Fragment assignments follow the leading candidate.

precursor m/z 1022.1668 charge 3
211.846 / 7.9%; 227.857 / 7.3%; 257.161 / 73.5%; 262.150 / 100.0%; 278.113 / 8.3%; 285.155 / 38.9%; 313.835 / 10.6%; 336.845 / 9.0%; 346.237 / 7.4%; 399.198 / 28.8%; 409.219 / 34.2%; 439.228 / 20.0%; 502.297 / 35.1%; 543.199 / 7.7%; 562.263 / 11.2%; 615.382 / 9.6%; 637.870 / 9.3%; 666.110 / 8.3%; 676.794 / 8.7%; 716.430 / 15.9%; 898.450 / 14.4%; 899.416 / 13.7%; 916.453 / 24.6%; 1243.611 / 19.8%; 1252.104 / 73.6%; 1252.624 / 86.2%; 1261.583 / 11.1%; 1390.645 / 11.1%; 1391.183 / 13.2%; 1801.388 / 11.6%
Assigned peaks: y5 (502.30) | y6 +I (615.38) | y7 +T (716.43) | y23²⁺ (1252.10) | b2 +[Carbamidomethyl]-NI (285.16) | b3 +N (399.20) | b4 +Y (562.26) | y23-NH3²⁺ (1243.61) | a2 (257.16) | NY internal (278.11)
Assignment: [Carbamidomethyl]-NINYPNDSEDNVKEFADNVITIGAINK
Assignment confidence: 35%
Neutral mass: 3063.479 Da

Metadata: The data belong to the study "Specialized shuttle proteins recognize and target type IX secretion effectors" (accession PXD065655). Species of origin: Flavobacterium johnsoniae. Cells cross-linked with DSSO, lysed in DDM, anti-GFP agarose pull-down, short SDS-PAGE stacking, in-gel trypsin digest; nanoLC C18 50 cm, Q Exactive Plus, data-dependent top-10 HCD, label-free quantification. The sample: strain: CJ1827 (streptomycin-resistant derivative of ATCC 17061); material: cell lysate; medium: Casitone Yeast Extract (CYE); extract: anti-GFP co-immunoprecipitation after DSSO cross-linking. The peptides come from proteins digested with trypsin. Source instrument: Q Exactive Plus. Charge deconvolution was applied to those fragments whose charge was readable.